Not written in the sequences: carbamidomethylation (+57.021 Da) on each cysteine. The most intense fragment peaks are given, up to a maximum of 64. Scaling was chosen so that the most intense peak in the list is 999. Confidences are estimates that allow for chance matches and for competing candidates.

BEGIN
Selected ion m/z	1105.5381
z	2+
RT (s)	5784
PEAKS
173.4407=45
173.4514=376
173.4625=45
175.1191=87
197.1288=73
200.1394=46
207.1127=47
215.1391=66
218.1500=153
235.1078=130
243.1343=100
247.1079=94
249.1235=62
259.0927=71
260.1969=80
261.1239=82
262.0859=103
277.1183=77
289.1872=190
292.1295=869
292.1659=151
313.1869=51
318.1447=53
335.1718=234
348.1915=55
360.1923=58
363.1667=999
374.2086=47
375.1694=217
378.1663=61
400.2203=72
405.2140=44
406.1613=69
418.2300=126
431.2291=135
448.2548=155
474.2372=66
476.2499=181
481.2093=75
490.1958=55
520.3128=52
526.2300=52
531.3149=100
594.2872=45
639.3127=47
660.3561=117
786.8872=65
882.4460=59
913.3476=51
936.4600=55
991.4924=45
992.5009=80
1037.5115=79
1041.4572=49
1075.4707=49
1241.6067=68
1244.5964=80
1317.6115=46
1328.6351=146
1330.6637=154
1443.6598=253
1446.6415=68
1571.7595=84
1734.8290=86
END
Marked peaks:
200.14  y2-H2O
207.11  int(AY-CO)
215.14  int(EL-CO)
218.15  y2
235.11  int(AY)
243.13  int(EL)
249.12  int(FT)
259.09  int(EE)
277.12  int(FE)
289.19  y3
292.13  b3
292.17  int(YK)
335.17  a4
348.19  int(YAI)
363.17  b4
378.17  int(TFE)
400.22  y4-H2O
406.16  int(FEE)
418.23  y4
448.25  a5
476.25  b5
531.31  y5
639.31  b6
660.36  y6
936.46  y8
1037.51  y9
1241.61  y11
1328.64  y12
1443.66  y13
1571.76  y14
1734.83  y15
ID: GAYAIYKDSGFTFEELEAAK
Est. probability: 0.99
Mods: none; Calculated mass: 2209.0579 Da; Share of listed intensity explained: 65%; Backbone bonds with an ion: 14 of 19; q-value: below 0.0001; Source protein: Glutamate dehydrogenase (gluD, D5RE87)

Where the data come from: In terms of species, the sample is from Fusobacterium nucleatum subsp. nucleatum ATCC 23726. Experimental condition: strain: ATCC 23726; material: cells; genome: NZ_CP028109.1. The digestion used trypsin. Which instrument and fragmentation? Orbitrap Fusion and HCD.